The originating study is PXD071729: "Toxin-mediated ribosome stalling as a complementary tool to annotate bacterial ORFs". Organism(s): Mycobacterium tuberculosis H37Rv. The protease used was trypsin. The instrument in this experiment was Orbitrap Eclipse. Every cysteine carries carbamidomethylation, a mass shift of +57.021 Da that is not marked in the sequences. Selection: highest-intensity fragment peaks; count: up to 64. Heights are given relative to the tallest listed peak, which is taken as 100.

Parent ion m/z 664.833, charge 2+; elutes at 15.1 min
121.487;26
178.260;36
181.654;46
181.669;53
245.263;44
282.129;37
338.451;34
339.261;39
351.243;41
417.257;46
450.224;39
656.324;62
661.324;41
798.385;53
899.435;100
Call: AGTTVTHEDKGGR [probable, 90%]
Modifications: none
Elemental formula: C53H89N19O21
Bond coverage: 4 of 12
Source protein: Succinate--CoA ligase [ADP-forming] subunit alpha (sucD, P9WGC7)
Order taken from the database: A1-V5, E8-D9, K10-R13
Labelled peaks: 899.435: y8; 656.324: prec-NH3++; 798.385: y7; 417.257: y4; 661.324: y6; 450.224: y8++